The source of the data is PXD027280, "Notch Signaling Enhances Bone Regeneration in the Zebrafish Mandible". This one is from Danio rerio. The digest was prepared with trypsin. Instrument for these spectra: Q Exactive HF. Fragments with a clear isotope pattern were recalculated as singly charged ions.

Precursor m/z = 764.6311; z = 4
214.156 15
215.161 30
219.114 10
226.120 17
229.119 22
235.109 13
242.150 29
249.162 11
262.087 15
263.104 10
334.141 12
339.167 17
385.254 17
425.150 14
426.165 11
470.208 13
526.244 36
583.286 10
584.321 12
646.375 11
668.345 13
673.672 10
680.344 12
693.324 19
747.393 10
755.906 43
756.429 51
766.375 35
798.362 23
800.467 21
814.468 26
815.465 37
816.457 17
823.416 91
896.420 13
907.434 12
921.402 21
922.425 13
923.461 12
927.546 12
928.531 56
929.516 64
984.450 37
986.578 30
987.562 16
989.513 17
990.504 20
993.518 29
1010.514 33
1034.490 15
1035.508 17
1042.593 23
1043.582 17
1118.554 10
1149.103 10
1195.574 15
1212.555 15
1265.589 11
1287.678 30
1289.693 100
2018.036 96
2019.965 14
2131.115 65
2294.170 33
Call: GVDDLDFYIGDEAIDKPTYATK[+57.0215]WPIR
Conf.: doubtful
Neutral mass: 3054.495 Da
Annotation: 385.25 (y3), 426.17 (int. DFY), 928.53 (y7), 1289.69 (y10), 2018.04 (y17), 2131.12 (y18), 2294.17 (y19)